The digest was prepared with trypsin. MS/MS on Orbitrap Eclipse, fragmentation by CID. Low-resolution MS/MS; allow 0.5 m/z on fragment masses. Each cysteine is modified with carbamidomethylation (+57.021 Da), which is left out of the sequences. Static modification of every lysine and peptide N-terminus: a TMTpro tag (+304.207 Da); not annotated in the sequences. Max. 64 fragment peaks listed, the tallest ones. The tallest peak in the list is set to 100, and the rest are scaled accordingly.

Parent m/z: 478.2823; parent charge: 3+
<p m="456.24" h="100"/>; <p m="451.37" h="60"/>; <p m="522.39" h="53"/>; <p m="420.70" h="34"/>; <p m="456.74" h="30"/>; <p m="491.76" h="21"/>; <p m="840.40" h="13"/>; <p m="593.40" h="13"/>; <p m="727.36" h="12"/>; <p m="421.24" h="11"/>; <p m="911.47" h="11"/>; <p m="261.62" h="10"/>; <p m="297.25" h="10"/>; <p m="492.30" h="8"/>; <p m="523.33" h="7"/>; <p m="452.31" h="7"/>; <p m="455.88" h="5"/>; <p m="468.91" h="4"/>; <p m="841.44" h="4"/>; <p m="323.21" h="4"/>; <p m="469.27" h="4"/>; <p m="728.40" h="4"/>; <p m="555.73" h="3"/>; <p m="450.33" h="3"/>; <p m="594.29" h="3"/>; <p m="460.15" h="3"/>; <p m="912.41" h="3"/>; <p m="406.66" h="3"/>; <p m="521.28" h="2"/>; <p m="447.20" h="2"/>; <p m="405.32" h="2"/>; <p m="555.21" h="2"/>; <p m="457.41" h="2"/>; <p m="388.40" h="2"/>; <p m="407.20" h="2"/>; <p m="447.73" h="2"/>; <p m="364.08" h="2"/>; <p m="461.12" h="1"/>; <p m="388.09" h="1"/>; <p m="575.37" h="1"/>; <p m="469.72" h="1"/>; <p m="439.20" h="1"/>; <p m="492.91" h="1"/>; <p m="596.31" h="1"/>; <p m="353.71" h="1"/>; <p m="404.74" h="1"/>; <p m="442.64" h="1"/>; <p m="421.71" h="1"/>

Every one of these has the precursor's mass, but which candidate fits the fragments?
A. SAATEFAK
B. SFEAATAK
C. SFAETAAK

Choose C, SFAETAAK.

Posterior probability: 98%
Fragment assignments: y1 451.37, y2 522.39, y2++ 261.62, y3 593.40, y3++ 297.25, b5 840.40, b5++ 420.70, b6 911.47, b6++ 456.24, b7++ 491.76, b6-H2O++ 447.20, y1 isotope 452.31, y2 isotope 523.33, y3 isotope 594.29, b5 isotope 841.44, b6 isotope 912.41